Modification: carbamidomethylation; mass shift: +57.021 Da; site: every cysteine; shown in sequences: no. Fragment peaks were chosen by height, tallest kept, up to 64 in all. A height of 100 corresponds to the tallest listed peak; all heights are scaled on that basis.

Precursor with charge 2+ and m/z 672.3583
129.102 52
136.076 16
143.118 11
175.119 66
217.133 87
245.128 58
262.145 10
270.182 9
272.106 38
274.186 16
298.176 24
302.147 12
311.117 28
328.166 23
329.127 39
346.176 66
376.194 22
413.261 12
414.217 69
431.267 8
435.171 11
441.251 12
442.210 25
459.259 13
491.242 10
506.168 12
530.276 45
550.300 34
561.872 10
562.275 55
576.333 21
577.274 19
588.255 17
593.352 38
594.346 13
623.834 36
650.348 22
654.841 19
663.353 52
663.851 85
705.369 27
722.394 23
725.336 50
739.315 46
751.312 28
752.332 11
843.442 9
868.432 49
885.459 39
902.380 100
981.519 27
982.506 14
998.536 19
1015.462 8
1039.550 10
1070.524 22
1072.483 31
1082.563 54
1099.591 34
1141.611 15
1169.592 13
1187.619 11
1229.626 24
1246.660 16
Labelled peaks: 175.119 y1 | 274.186 y2 | 593.352 y4 | 722.394 y5 | 885.459 y6 | 998.536 y7 | 1099.591 y8 | 550.300 y8++ | 1246.660 y9 | 623.834 y9++ | 245.128 b2 | 346.176 b3 | 459.259 b4 | 1070.524 b8 | 1169.592 b9 | 413.261 y3-NH3 | 576.333 y4-NH3 | 705.369 y5-NH3 | 868.432 y6-NH3 | 981.519 y7-NH3 | 1082.563 y8-NH3 | 1229.626 y9-NH3 | 328.166 b3-H2O | 441.251 b4-H2O | 217.133 a2 | 431.267 a4 | 663.353 precursor-H2O++ | 663.851 precursor-NH3++ | 136.076 imm(Y)
Assignment: PFTLYEYRVR - high, 99%
Molecular formula: C64H94N16O16
Error: -1.0 ppm
Backbone bonds with an ion: 8 of 9
Precursor neutral mass: 1342.702 Da
Order taken from the database: Y7-R8

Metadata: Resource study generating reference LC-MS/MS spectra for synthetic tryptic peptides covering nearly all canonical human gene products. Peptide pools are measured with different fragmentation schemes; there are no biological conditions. Sample details: run type: standard. Fragmentation: HCD. The sample consists of synthetic peptides.